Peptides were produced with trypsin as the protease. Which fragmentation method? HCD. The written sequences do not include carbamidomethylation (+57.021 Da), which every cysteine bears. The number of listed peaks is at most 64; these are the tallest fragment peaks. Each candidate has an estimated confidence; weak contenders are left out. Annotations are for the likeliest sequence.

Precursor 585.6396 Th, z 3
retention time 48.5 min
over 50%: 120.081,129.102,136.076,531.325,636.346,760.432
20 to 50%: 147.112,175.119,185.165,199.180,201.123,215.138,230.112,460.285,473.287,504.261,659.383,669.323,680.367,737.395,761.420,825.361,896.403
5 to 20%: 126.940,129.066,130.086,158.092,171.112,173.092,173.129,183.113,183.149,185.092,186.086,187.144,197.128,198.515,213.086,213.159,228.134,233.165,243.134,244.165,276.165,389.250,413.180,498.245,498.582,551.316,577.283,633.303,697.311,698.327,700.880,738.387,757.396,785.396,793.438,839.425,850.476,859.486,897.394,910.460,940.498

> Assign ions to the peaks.
175.119 y1 +R, 276.165 y2 +T, 389.250 y3 +L, 460.285 y4 +A, 531.325 y5 +A, 659.383 y6 +Q, 760.432 y7 +T, 859.486 y8 +V, 697.311 b6, 825.361 b8 +AG, 896.403 b9 +A, 158.092 y1-NH3, 633.303 b6-CH4SO, 228.134 internal-GAV, 120.081 F immonium

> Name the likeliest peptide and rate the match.
LAM(+15.99)M(+15.99)AFAGAVTQAALTR
Estimated probability: 0.90